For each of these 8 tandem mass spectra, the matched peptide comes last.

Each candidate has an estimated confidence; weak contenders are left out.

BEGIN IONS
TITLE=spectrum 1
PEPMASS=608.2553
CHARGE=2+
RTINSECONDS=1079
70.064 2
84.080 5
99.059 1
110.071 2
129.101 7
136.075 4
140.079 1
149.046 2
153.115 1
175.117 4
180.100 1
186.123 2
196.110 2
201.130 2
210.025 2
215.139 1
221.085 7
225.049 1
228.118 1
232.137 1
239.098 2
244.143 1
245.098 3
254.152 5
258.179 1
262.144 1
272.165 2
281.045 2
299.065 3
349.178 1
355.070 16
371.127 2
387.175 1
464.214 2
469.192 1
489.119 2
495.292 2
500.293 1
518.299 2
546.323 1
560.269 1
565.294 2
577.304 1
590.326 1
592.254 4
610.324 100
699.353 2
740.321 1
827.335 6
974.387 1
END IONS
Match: GSPM[+15.9949]SFEDSSR (0.90)
Error: +7.1 ppm; Matched intensity: 6%; Stretches of unproven order: G1-P3, M4-S5, F6-E7
Fragment ions: [(175.117, "y(1)"), (349.178, "y(3)"), (464.214, "y(4)"), (740.321, "y(6)"), (974.387, "y(8)"), (244.143, "y(2)-H2O"), (70.064, "Imm-P")]

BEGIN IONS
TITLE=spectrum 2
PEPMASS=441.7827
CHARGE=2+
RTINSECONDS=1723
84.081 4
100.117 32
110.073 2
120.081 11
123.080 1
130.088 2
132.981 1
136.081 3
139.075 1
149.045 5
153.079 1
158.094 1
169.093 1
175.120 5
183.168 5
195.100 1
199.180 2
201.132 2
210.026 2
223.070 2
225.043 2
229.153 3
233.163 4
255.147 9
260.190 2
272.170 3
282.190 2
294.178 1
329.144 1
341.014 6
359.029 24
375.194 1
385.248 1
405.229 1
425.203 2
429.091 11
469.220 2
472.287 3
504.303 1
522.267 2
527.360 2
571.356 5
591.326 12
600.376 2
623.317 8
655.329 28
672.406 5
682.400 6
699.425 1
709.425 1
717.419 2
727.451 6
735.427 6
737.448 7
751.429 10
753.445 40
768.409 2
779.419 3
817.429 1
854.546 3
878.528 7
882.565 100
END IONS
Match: KKGPSLPR (0.90)
Error: +7.0 ppm; Matched intensity: 6%; Stretches of unproven order: K1-P4, S5-L6
Fragment ions: [(175.120, "y(1)"), (272.170, "y(2)"), (472.287, "y(4)"), (158.094, "y(1)-NH3"), (255.147, "y(2)-NH3"), (84.081, "Imm-K-NH3")]

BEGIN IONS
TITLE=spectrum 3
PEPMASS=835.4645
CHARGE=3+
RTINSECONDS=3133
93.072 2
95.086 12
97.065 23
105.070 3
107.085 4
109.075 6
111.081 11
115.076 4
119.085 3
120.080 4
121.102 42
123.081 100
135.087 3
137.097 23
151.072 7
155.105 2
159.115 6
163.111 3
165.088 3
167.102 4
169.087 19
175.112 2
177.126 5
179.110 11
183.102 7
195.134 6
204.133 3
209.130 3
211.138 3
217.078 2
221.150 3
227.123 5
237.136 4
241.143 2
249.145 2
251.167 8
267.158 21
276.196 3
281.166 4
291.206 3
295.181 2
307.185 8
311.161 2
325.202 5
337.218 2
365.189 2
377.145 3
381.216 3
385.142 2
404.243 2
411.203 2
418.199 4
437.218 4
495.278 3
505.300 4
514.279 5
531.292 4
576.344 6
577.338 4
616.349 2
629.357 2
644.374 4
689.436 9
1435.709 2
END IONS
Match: AAFQIISQVISEATEQVLATTVGK (0.90)
Error: +7.3 ppm; Matched intensity: 6%; Stretches of unproven order: A1-I5, S7-L18, T21-V22, G23-K24
Fragment ions: [(204.133, "y(2)"), (404.243, "y(4)"), (505.300, "y(5)"), (576.344, "y(6)"), (531.292, "b(5)"), (644.374, "b(6)"), (120.080, "Imm-F")]

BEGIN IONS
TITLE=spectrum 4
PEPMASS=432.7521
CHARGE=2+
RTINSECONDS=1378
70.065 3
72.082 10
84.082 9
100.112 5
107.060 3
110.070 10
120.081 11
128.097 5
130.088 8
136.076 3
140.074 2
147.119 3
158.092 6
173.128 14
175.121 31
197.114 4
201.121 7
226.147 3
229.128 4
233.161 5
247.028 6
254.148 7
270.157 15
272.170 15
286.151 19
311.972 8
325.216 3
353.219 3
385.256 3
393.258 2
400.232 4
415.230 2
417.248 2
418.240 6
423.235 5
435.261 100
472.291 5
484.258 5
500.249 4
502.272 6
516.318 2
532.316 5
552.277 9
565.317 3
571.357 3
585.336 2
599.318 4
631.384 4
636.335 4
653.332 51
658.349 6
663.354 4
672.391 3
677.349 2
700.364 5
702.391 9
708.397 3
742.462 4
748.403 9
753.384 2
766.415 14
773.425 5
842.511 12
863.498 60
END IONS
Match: REPLPPR (0.90)
Error: -9.3 ppm; Matched intensity: 13%; Stretches of unproven order: P3-P5
Fragment ions: [(175.121, "y(1)"), (272.170, "y(2)"), (708.397, "y(6)"), (286.151, "b(2)"), (158.092, "y(1)-NH3"), (672.391, "b(6)-H2O"), (70.065, "Imm-P")]

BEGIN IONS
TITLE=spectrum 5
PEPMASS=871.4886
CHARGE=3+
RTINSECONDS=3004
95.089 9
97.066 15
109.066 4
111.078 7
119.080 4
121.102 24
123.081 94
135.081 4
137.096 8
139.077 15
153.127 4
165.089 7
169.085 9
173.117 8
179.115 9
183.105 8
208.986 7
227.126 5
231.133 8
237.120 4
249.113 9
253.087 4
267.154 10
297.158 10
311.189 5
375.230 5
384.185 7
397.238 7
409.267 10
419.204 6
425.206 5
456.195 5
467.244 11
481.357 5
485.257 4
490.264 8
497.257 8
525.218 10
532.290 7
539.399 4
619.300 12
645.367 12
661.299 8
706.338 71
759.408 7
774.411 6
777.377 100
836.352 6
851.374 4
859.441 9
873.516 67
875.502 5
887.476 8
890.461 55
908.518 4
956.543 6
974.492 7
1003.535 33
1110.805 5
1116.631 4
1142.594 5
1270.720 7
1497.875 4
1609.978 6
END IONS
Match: ITGM[+15.9949]LLELSPAQLLLLLASEDSLR (0.99)
Error: -2.6 ppm; Matched intensity: 42%; Stretches of unproven order: I1-M4, S9-A11, Q12-L14, S22-R24
Fragment ions: [(375.230, "y(3)"), (490.264, "y(4)"), (619.300, "y(5)"), (706.338, "y(6)"), (777.377, "y(7)"), (890.461, "y(8)"), (1003.535, "y(9)"), (1116.631, "y(10)"), (419.204, "b(4)"), (532.290, "b(5)"), (645.367, "b(6)"), (774.411, "b(7)"), (887.476, "b(8)"), (1142.594, "b(11)"), (179.115, "y(3)-H2O^2"), (237.120, "y(4)-NH3^2"), (297.158, "internal-PAQ")]

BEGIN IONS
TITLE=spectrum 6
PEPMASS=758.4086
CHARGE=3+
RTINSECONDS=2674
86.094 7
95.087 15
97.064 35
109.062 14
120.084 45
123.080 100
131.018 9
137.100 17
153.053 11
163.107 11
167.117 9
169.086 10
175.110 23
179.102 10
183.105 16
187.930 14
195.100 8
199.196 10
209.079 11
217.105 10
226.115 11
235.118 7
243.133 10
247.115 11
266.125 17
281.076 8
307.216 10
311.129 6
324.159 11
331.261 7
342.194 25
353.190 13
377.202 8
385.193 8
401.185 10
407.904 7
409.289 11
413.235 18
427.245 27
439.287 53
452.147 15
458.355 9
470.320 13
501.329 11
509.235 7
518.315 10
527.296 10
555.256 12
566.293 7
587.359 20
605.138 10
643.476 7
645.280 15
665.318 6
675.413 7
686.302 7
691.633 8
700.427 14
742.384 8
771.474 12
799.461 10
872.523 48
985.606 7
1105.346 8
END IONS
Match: LEVINQQDSNFITALELAVR (0.90)
Error: -1.0 ppm; Matched intensity: 12%; Stretches of unproven order: L1-E2, V3-F11, E16-R20
Fragment ions: [(587.359, "y(5)"), (700.427, "y(6)"), (771.474, "y(7)"), (872.523, "y(8)"), (985.606, "y(9)"), (243.133, "b(2)"), (86.094, "Imm-L/I")]

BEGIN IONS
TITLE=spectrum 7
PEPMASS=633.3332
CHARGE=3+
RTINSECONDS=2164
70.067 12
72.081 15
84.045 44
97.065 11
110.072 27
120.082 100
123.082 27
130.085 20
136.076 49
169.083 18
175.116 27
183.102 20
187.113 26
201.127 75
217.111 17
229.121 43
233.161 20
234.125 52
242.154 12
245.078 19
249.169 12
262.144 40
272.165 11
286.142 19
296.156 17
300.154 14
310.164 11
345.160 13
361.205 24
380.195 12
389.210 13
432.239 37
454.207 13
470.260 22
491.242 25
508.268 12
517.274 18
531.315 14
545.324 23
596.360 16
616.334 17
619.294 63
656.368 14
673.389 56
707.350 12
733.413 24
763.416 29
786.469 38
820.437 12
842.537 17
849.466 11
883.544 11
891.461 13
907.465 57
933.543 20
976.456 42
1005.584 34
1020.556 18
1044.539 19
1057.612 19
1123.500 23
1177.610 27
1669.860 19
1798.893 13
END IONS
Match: VEAEGLAALHSLTAC[+57.0215]LSR (0.90)
Error: +2.6 ppm; Matched intensity: 26%; Stretches of unproven order: E4-L9, T13-S17
Fragment ions: [(175.116, "y(1)"), (707.350, "y(6)"), (820.437, "y(7)"), (907.465, "y(8)"), (1044.539, "y(9)"), (1669.860, "y(16)"), (1798.893, "y(17)"), (229.121, "b(2)"), (300.154, "b(3)"), (891.461, "y(17)-NH3^2"), (201.127, "a(2)"), (272.165, "a(3)"), (345.160, "internal-AC[+57.0215]L"), (72.081, "Imm-V"), (84.045, "Imm-E-H2O"), (110.072, "Imm-H")]

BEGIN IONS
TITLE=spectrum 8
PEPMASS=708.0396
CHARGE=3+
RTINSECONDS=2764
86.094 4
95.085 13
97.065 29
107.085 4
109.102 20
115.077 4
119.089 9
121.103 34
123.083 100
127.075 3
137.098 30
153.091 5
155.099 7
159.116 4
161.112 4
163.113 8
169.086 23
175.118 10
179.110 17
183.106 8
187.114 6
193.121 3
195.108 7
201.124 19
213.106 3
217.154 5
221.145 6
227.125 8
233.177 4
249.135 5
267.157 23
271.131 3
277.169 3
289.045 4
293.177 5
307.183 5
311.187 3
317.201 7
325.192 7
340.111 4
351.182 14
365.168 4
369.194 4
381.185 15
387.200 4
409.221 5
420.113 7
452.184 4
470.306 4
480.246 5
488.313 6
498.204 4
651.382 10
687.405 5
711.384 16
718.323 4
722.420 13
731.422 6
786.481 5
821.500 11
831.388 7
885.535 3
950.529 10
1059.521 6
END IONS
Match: VEM[+15.9949]LDNLLDIEVAYSLLR (0.90)
Error: -2.7 ppm; Matched intensity: 15%; Stretches of unproven order: V1-L7, L8-D9, S15-L17
Fragment ions: [(175.118, "y(1)"), (488.313, "y(4)"), (651.382, "y(5)"), (722.420, "y(6)"), (821.500, "y(7)"), (950.529, "y(8)"), (831.388, "b(7)"), (1059.521, "b(9)"), (470.306, "y(4)-H2O"), (201.124, "a(2)"), (86.094, "Imm-L/I")]

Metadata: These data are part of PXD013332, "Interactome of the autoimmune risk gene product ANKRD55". Species: Homo sapiens. The study maps protein interaction partners of ANKRD55, the product of an autoimmune risk gene. FLAG-tagged ANKRD55 isoform 001 was overexpressed in HEK293 cells and immunoprecipitated from total protein extracts and sucrose-gradient-purified nuclear extracts. The immunoprecipitates were compared with mock immunoprecipitates from untransfected cells in three independent experiments, using spectral counting. Experimental condition: strain: HEK293; material: cells; genotype: overexpression of FLAG-ANKRD55 isoform 001; extract: total protein extract, FLAG immunoprecipitate; method: nanoLC-MS/MS, LTQ Orbitrap XL, DDA CID. Digestion: trypsin. Which fragmentation method? CID.